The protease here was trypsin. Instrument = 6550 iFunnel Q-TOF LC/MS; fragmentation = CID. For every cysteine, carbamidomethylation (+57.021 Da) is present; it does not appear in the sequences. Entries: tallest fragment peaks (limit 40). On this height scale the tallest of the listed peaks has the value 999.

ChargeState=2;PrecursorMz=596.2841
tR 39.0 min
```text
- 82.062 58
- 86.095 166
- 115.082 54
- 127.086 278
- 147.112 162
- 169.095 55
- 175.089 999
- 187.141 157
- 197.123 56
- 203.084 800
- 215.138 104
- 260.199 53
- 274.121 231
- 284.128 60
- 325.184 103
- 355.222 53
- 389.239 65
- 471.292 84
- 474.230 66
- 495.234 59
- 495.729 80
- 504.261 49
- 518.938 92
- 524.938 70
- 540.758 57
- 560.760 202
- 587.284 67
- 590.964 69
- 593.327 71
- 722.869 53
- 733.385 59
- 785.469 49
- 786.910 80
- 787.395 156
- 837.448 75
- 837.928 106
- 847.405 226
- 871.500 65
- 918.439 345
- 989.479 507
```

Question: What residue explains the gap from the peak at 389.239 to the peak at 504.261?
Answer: The two peaks differ by 115.022; this matches aspartate (D), residue mass 115.027.

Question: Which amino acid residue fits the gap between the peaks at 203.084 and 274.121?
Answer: A residue mass of 71.037, that of alanine (A), matches the observed gap of 71.037.

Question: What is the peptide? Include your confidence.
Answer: AMAADDIDEIK
Estimated confidence: secure, 99%
Could also be: n/a

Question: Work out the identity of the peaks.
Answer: y1 (147.112); y2 (260.199); y3 (389.239); y4 (504.261); y7 (847.405); y8 (918.439); y9 (989.479); y9^2 (495.234); y10^2 (560.760); b2 (203.084); b3 (274.121); a2 (175.089); precursor-H2O^2 (587.284); Imm-L/I (86.095)

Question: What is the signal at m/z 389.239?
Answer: Ion: y3. m/z: 389.239. Corresponds to the last 3 residues (EIK), charge 1+.

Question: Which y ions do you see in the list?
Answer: y1, y2, y3, y4, y7, y8, y9 and y10.